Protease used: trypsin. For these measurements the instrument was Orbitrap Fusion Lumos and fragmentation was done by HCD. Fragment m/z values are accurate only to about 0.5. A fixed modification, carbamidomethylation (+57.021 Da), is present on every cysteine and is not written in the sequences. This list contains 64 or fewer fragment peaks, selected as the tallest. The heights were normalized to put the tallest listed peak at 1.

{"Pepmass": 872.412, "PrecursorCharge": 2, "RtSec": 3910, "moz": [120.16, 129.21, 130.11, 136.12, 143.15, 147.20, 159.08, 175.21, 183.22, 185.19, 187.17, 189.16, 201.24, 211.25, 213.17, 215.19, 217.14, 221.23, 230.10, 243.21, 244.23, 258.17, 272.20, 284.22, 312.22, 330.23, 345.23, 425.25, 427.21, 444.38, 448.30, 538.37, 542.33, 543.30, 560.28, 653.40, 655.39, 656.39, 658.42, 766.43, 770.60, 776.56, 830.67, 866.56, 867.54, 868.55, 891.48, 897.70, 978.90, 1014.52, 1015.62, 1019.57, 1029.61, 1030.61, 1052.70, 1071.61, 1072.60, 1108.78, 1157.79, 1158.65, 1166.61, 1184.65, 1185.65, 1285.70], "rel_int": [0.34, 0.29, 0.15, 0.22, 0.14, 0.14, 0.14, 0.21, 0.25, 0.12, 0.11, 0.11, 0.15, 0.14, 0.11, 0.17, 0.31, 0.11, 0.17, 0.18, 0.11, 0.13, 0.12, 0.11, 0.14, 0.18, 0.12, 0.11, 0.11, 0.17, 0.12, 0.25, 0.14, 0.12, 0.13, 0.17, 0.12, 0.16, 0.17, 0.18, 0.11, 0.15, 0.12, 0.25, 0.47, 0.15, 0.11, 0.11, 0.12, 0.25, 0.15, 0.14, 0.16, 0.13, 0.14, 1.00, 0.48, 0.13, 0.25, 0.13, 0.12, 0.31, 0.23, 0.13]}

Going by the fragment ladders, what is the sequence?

For precursor m/z 872.412 and charge 2+: neutral mass 1742.809 Da.

y series, read from the C-terminus, starting from water plus a proton (19.018):
y1 175.21: +156.19 = R
y3 425.25: +250.04 = possibly H + L/I, or S + Y (order not shown)
y4 538.37: +113.12 = L/I
y5 653.40: +115.03 = D
y6 766.43: +113.03 = L/I
y7 867.54: +101.11 = T
y8 1014.52: +146.98 = F
y9 1071.61: +57.09 = G
y10 1184.65: +113.04 = L/I
y11 1285.70: +101.05 = T
MH+ exceeds the last y ion by 458.12, corresponding to unidentified residues

b-ion series, N-terminus onward, starting at 1.007 (a proton):
b2 230.10: +229.09 = possibly D + N, or K/Q + T (order not shown)
b3 345.23: +115.13 = D
b5 560.28: +215.05 = possibly K/Q + S, or N + T (order not shown)

The complement of y 1285.70 lies 113.89 from b 345.23: N

That gives [229.09 Da]DNTLGFTLDL[250.04 Da]R; these steps do not settle the rest. Each L may be isoleucine.

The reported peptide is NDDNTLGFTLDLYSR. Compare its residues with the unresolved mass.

ND weighs 229.070, for the gap of 229.09.
YS weighs 250.095, for the gap of 250.04.
The whole peptide comes to 1742.811 Da, against 1742.809 measured.

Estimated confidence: firm
Interpreted peaks: 1071.61 -> y9 | 1072.60 -> y9 M+1 | 867.54 -> y7 | 120.16 -> imm(F) | 1184.65 -> y10 | 1014.52 -> y8 | 538.37 -> y4 | 1185.65 -> y10 M+1 | 136.12 -> imm(Y) | 175.21 -> y1 | 766.43 -> y6 | 653.40 -> y5 | 230.10 -> b2 | 656.39 -> b6-NH3 | 1015.62 -> y8 M+1 | 868.55 -> y7 M+1 | 542.33 -> b5-H2O | 1285.70 -> y11 | 560.28 -> b5 | 345.23 -> b3 | 655.39 -> b6-H2O | 213.17 -> b2-NH3 | 425.25 -> y3